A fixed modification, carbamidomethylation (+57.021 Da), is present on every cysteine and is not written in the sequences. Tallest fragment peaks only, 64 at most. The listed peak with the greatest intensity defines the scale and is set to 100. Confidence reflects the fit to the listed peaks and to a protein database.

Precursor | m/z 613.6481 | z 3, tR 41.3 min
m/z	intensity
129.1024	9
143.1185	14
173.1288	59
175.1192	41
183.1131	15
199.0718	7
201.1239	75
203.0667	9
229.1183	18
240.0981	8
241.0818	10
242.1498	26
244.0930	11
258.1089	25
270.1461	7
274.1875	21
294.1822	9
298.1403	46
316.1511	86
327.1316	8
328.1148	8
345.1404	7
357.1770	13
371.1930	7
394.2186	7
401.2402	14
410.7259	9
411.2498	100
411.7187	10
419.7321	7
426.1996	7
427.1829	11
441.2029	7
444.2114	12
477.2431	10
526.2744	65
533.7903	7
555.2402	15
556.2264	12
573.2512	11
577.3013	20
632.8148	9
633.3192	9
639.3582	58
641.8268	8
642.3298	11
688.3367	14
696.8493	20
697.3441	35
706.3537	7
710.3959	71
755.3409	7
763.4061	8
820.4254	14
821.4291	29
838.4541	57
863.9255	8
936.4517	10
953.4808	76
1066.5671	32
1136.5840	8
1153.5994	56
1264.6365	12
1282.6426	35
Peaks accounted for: 175.1192 y1; 274.1875 y2; 411.2498 y3; 526.2744 y4; 639.3582 y5; 710.3959 y6; 838.4541 y7; 419.7321 y7 2+; 953.4808 y8; 477.2431 y8 2+; 1066.5671 y9; 533.7903 y9 2+; 1153.5994 y10; 577.3013 y10 2+; 1282.6426 y11; 641.8268 y11 2+; 201.1239 b2; 316.1511 b3; 394.2186 y3-NH3; 821.4291 y7-NH3; 410.7259 y7-H2O 2+; 936.4517 y8-NH3; 1264.6365 y11-H2O; 632.8148 y11-H2O 2+; 696.8493 y12-H2O 2+; 697.3441 y12-NH3 2+; 183.1131 b2-H2O; 298.1403 b3-H2O; 173.1288 a2; 203.0667 int SD; 229.1183 int DL; 240.0981 int QE-H2O; 242.1498 int LQ; 244.0930 int DQ; 258.1089 int QE; 327.1316 int QES-H2O; 345.1404 int QES; 357.1770 int DLQ; 371.1930 int LQE; 444.2114 int SDLQ; 633.3192 y11-H2O 2+ 13C; 642.3298 y11 2+ 13C
Proposed sequence: LSDLQESLDQALDHVR
Conf.: high, 99%
Calculated mass: 1837.9170 Da
Error: +3.0 ppm
Cleavages seen: 13 of 15
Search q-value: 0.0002
Neutral mass: 1837.922 Da

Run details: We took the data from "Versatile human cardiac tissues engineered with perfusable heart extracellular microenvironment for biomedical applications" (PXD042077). Sampled organism(s): Sus scrofa domesticus. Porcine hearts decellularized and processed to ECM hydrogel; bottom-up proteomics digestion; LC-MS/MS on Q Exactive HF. Experimental condition: material: decellularized heart extracellular matrix hydrogel. Enzyme used for proteolysis: trypsin. Data were collected with HCD fragmentation on Q Exactive HF.